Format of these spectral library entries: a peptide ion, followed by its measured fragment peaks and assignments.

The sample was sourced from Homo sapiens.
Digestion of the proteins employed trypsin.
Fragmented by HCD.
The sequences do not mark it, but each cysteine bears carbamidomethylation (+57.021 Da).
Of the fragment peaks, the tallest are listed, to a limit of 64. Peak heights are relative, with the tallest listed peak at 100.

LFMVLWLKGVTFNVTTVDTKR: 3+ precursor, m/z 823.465
Masse 120.081 Int. 20 = Imm-F,
Masse 129.103 Int. 7,
Masse 175.120 Int. 11 = y_1,
Masse 203.121 Int. 6 = int. MV-CO,
Masse 231.117 Int. 4 = int. MV,
Masse 233.166 Int. 38 = a_2,
Masse 261.161 Int. 51 = b_2,
Masse 262.119 Int. 4 = int. FN,
Masse 300.172 Int. 6 = int. LW,
Masse 344.201 Int. 5 = int. MVL,
Masse 347.180 Int. 12,
Masse 363.168 Int. 6 = int. TFN,
Masse 378.184 Int. 5 = int. FMV,
Masse 392.201 Int. 34 = b_3,
Masse 404.263 Int. 23 = y_3,
Masse 410.731 Int. 9 = y_7^2,
Masse 446.248 Int. 4,
Masse 460.263 Int. 5 = y_8^2,
Masse 463.276 Int. 14 = a_4,
Masse 491.270 Int. 24 = b_4,
Masse 505.286 Int. 5,
Masse 517.287 Int. 5 = y_9^2,
Masse 519.292 Int. 20 = y_4,
Masse 559.334 Int. 5,
Masse 576.361 Int. 8 = a_5,
Masse 590.824 Int. 5 = y_10^2,
Masse 604.355 Int. 16 = b_5,
Masse 618.359 Int. 23 = y_5,
Masse 641.345 Int. 6 = y_11^2,
Masse 643.367 Int. 4,
Masse 647.349 Int. 4,
Masse 677.349 Int. 4,
Masse 719.403 Int. 46 = y_6,
Masse 719.894 Int. 9,
Masse 736.751 Int. 5 = y_19^3,
Masse 745.412 Int. 4,
Masse 746.419 Int. 5,
Masse 760.434 Int. 4,
Masse 762.440 Int. 4 = a_6,
Masse 775.436 Int. 4 = b_13^2,
Masse 783.439 Int. 16 = y_14^2,
Masse 790.434 Int. 18 = b_6,
Masse 817.795 Int. 5 = p-NH3^3,
Masse 820.455 Int. 100 = y_7,
Masse 831.471 Int. 4 = y_15-NH3^2,
Masse 839.981 Int. 17 = y_15^2,
Masse 859.505 Int. 5,
Masse 903.517 Int. 11 = b_7,
Masse 919.524 Int. 22 = y_8,
Masse 924.510 Int. 5 = y_16-NH3^2,
Masse 933.020 Int. 26 = y_16^2,
Masse 946.518 Int. 6,
Masse 989.563 Int. 26 = y_17^2,
Masse 1033.567 Int. 17 = y_9,
Masse 1039.103 Int. 11 = y_18^2,
Masse 1045.591 Int. 4,
Masse 1059.611 Int. 4,
Masse 1077.517 Int. 4,
Masse 1104.619 Int. 13 = y_19^2,
Masse 1180.631 Int. 6 = y_10,
Masse 1187.703 Int. 12 = b_10,
Masse 1281.689 Int. 7 = y_11,
Masse 1288.753 Int. 6 = b_11,
Masse 1437.779 Int. 8 = y_13
ID confidence: high, 99%